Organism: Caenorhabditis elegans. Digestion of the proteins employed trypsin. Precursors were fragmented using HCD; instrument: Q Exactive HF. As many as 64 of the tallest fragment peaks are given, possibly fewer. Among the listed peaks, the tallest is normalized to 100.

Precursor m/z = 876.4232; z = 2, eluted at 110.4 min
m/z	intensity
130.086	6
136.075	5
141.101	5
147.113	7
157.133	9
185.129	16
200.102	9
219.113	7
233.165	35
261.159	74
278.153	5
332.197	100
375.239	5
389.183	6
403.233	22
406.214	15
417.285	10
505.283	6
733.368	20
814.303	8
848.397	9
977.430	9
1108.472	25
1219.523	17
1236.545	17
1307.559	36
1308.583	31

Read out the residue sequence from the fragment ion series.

The precursor at m/z 876.4232 with charge 2+ has a neutral mass of 1750.832 Da.

The y series is read from the C-terminus and starts from water plus a proton (19.018):
y1 147.113: +128.095 = K
y2 278.153: +131.040 = M
y3 406.214: +128.061 = Q
y4 505.283: +99.069 = V
y6 733.368: +228.085 = possibly M + P, or N + N (order not shown)
y7 848.397: +115.029 = D
y8 977.430: +129.033 = E
y9 1108.472: +131.042 = M
y10 1236.545: +128.073 = Q
Step from the last y ion to MH+: 515.29 = a stretch that the mass alone does not identify

Start at 1.007 (a proton) and follow the b series from the N-terminus:
b2 261.159: +260.152 = possibly F + L/I (order not shown)
b3 332.197: +71.038 = A

From b 332.197, y 1236.545 and the neutral mass: 184.10 = possibly A + L/I, or P + S (order not shown)

Together the steps give [gap 260.152]A[gap 184.10]QMED[gap 228.085]VQMK, with each open stretch written as its mass.

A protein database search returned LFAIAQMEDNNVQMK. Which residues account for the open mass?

260.152 = LF (calculated 260.152)
184.10 = IA (calculated 184.121)
228.085 = NN (calculated 228.086)
The whole peptide comes to 1750.838 Da, against 1750.832 measured.

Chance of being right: 0.99
Fragment ions:
130.086: y1-NH3
147.113: y1
157.133: AI-CO internal
185.129: AI internal
200.102: AQ internal
219.113: FA internal
233.165: a2
261.159: b2
278.153: y2
332.197: b3
389.183: y3-NH3
403.233: FAIA internal
406.214: y3
505.283: y4
733.368: y6
848.397: y7
977.430: y8
1108.472: y9
1219.523: y10-NH3
1236.545: y10
1307.559: y11